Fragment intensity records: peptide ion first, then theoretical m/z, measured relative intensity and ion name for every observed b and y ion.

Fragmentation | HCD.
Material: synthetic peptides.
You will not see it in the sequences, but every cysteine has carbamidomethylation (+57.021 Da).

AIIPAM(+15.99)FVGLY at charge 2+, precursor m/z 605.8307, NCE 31
<pre>
{182.081, 100} y1
{185.128, 45} b2
{295.165, 11} y2
{298.213, 13} b3
{352.187, 4} y3
{598.324, 2} y5
{613.338, 5} b6
{760.406, 6} b7
{859.475, 4} b8
{913.449, 13} y8
{916.496, 28} b9
{1026.533, 2} y9
{1029.580, 4} b10
</pre>

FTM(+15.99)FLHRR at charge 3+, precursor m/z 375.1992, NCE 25
<pre>
{175.119, 7} y1
{234.643, 2} y3^2
{249.123, 4} b2
{291.185, 2} y4^2
{364.719, 12} y5^2
{438.237, 45} y6^2
{488.761, 100} y7^2
</pre>

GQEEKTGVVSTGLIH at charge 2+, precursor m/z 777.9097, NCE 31
<pre>
{156.077, 100} y1
{186.087, 21} b2
{269.161, 31} y2
{315.130, 20} b3
{439.266, 9} y4
{444.173, 11} b4
{540.314, 5} y5
{556.327, 7} y11^2
{572.267, 5} b5
{587.291, 4} b12^2
{620.848, 8} y12^2
{627.346, 19} y6
{673.315, 15} b6
{685.370, 9} y13^2
{726.414, 11} y7
{730.337, 5} b7
{825.483, 7} y8
{829.405, 12} b8
{882.504, 23} y9
{928.473, 12} b9
{983.552, 30} y10
{1111.647, 10} y11
{1173.575, 7} b12
{1240.690, 4} y12
{1286.659, 13} b13
{1369.732, 4} y13
{1399.743, 18} b14
</pre>

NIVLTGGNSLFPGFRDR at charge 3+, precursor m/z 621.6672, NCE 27
<pre>
{175.119, 3} y1
{228.134, 26} b2
{327.203, 16} b3
{440.287, 2} b4
{633.323, 5} y11^2
{661.834, 21} y12^2
{712.357, 43} y13^2
{747.390, 2} y6
{768.900, 65} y14^2
{818.434, 100} y15^2
</pre>

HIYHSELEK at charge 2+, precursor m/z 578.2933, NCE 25
<pre>
{147.113, 11} y1
{251.150, 79} b2
{276.155, 5} y2
{414.214, 5} b3
{505.241, 14} b8^2
{509.764, 15} y8^2
{605.314, 5} y5
{742.373, 7} y6
{880.431, 10} b7
{905.436, 100} y7
{1009.474, 15} b8
{1018.520, 16} y8
</pre>

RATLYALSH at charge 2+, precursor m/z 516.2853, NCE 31
<pre>
{156.077, 100} y1
{243.109, 55} y2
{338.692, 3} b6^2
{356.193, 7} y3
{427.230, 3} y4
{438.751, 2} b8^2
{442.277, 4} b4
{590.293, 2} y5
{605.341, 9} b5
{676.378, 23} b6
{789.462, 31} b7
{876.494, 38} b8
</pre>

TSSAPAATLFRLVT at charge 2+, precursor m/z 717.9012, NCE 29
<pre>
{120.066, 2} y1
{189.087, 23} b2
{219.134, 3} y2
{276.119, 16} b3
{347.156, 15} b4
{444.209, 2} b5
{488.319, 7} y4
{515.246, 2} b6
{544.827, 59} y10^2
{552.296, 5} b11^2
{580.345, 5} y11^2
{586.283, 2} b7
{608.838, 5} b12^2
{635.388, 15} y5
{658.372, 2} b13^2
{748.472, 12} y6
{849.519, 22} y7
{920.556, 18} y8
{991.594, 12} y9
{1088.646, 100} y10
{1103.584, 2} b11
{1159.683, 5} y11
{1216.668, 3} b12
{1246.715, 7} y12
</pre>

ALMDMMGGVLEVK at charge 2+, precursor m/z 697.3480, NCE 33
<pre>
{147.113, 23} y1
{185.128, 87} b2
{246.181, 33} y2
{316.169, 8} b3
{375.224, 23} y3
{431.196, 31} b4
{482.254, 3} y9^2
{488.308, 31} y4
{562.236, 13} b5
{587.376, 5} y5
{605.287, 2} y11^2
{644.398, 17} y6
{693.277, 2} b6
{701.419, 100} y7
{807.320, 2} b8
{832.460, 74} y8
{906.388, 1} b9
{963.500, 44} y9
{1078.527, 66} y10
{1209.568, 46} y11
{1322.652, 1} y12
</pre>

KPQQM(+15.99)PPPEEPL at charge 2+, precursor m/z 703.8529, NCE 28
<pre>
{132.102, 4} y1
{226.155, 3} b2
{229.155, 100} y2
{358.197, 3} y3
{363.684, 2} b6^2
{412.210, 3} b7^2
{460.737, 2} b8^2
{482.272, 1} b4
{525.258, 5} b9^2
{584.293, 2} y5
{589.779, 10} b10^2
{629.308, 15} b5
{638.306, 3} b11^2
{681.345, 3} y6
{726.360, 3} b6
{778.398, 9} y7
{823.413, 3} b7
{1049.508, 9} b9
{1178.551, 40} b10
</pre>

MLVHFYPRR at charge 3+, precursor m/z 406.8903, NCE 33
<pre>
{175.119, 52} y1
{214.640, 3} y3^2
{241.133, 1} b4^2
{245.132, 16} b2
{296.172, 5} y4^2
{369.706, 28} y5^2
{428.273, 14} y3
{438.235, 100} y6^2
{487.770, 70} y7^2
{544.312, 42} y8^2
{591.336, 15} y4
{738.405, 24} y5
{875.464, 2} y6
</pre>

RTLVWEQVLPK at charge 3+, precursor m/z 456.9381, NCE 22
<pre>
{147.113, 7} y1
{235.658, 2} b4^2
{244.166, 41} y2
{292.692, 4} y5^2
{328.698, 15} b5^2
{357.213, 2} y6^2
{357.250, 15} y3
{371.240, 41} b3
{393.219, 10} b6^2
{450.253, 25} y7^2
{456.318, 22} y4
{457.248, 50} b7^2
{470.309, 100} b4
{506.782, 9} b8^2
{584.377, 37} y5
{656.388, 46} b5
{713.419, 38} y6
{785.430, 11} b6
{899.499, 17} y7
{913.489, 9} b7
{1012.557, 5} b8
</pre>